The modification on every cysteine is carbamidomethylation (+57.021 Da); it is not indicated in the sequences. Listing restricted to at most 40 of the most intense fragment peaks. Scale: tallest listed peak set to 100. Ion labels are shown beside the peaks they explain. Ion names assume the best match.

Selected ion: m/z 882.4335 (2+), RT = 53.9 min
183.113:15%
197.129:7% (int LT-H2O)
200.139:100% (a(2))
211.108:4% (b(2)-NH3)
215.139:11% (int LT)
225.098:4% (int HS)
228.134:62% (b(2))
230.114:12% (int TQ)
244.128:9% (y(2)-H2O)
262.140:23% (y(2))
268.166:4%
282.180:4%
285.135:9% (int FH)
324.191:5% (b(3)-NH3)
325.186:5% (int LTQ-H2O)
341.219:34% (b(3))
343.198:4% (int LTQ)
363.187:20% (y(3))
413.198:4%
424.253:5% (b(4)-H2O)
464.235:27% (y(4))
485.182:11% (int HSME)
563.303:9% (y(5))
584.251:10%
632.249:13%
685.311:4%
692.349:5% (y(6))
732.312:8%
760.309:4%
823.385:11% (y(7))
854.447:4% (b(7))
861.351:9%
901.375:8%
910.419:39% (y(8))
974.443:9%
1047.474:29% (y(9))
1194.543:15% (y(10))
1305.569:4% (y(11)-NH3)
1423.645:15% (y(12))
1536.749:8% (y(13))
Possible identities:
1. NLLTQFHSMEVTTDK - 99%
PTMs: none | Theoretical neutral mass: 1762.8560 Da | Share of listed intensity explained: 84% | Protein match: Small ribosomal subunit protein eS1 (LmxM_34_0400a_1, E8NHI0) | Location: 98-112

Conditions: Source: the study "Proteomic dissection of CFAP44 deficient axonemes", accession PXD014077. Organism of origin: Leishmania mexicana MHOM/GT/2001/U1103. Sample details: strain: MHOM/GT/2001/U1103 Cas9 T7; material: flagellar skeletons (axonemes) of promastigotes; genotype: parental (Cas9 T7); extract: detergent- and salt-insoluble flagellar skeleton fraction. The digestion used trypsin. The fragmentation method was HCD, and the measurements were made on Q Exactive.